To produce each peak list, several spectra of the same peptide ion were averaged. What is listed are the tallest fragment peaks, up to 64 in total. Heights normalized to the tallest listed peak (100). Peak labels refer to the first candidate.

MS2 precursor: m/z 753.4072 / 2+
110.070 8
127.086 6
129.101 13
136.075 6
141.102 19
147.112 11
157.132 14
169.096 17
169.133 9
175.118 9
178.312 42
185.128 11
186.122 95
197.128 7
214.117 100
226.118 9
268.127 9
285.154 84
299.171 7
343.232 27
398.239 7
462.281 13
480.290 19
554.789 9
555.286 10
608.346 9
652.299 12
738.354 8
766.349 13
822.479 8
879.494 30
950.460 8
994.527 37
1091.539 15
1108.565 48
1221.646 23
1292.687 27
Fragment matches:
147.112,y1
343.232,y3
480.290,y4
608.346,y5
822.479,y7
879.494,y8
994.527,y9
1108.565,y10
554.789,y10(2+)
1221.646,y11
1292.687,y12
214.117,b2
285.154,b3
398.239,b4
129.101,y1-H2O
462.281,y4-H2O
1091.539,y10-NH3
268.127,b3-NH3
186.122,a2
157.132,int. AL-CO
169.133,int. PV-CO
185.128,int. AL
197.128,int. PV
299.171,int. ALN
110.070,imm(H)
555.286,y10(2+)+i
Putative peptide: NVALNN[Deamidated]GTLQHPVK
Reliability: almost certain
PTMs: deamidation on N6
Chemical formula: C65H108N20O21
Bonds covered: 10 of 13
Taxon: Escherichia coli

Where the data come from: The sample was obtained from Escherichia coli. Tandem mass spectra were obtained by HCD.